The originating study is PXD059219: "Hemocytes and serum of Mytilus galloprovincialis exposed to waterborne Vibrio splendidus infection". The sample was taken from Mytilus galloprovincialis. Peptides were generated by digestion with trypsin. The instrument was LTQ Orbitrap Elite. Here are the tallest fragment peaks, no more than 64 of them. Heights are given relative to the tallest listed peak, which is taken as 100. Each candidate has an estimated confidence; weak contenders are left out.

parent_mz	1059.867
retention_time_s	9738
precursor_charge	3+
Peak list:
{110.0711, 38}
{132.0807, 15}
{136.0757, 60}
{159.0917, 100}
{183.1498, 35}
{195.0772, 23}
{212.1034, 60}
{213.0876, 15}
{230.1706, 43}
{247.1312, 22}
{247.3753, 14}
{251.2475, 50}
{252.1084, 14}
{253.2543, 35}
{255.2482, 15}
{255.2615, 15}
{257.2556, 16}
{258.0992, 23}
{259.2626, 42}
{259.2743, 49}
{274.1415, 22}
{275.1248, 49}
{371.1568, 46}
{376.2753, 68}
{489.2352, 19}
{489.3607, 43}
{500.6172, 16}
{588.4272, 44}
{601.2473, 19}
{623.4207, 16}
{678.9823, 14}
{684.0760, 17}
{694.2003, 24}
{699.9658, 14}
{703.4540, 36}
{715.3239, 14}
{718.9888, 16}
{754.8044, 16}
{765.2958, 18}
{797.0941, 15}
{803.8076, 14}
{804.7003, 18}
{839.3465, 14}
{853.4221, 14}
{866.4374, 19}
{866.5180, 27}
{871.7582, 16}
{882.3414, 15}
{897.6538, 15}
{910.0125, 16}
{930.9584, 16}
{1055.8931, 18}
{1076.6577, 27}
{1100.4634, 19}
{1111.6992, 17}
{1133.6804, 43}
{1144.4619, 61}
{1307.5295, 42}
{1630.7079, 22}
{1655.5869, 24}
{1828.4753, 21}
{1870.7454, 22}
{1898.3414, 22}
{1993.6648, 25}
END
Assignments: 110.07 is immonium H, 136.08 is immonium Y, 159.09 is immonium W, 212.10 is internal NP, 213.09 is internal PD, 230.17 is whole tag, 247.13 is a2, 252.11 is internal HN, 275.12 is b2, 371.16 is b3-H2O, 376.28 is y1, 489.24 is internal PIYD, 489.36 is y2, 588.43 is y3, 601.25 is b5, 703.45 is y4, 866.52 is y5, 1076.66 is y7, 1133.68 is y8, 1144.46 is b10, 1307.53 is b11
Rank 1: HHNPDIEDGEYWINPNLGPIYDVIK[TMT6plex]
Confidence in the match: good, 90%
Modified residues: a TMT 6/10/11-plex tag on K25
Elemental formula: C143[13C]4H214N35[15N]O43
Monoisotopic mass: 3176.5770 Da
Bond coverage: 11 of 24
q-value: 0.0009
From protein: Collagen, type II, alpha (MGAL_10B034337, A0A8B6FD83)
Location: 1249-1273
Protein's organism: Mytilus galloprovincialis
Neutral mass: 3176.579 Da
Stretches of unproven order: N3-D5, I6-E10, W12-L17, P19-I20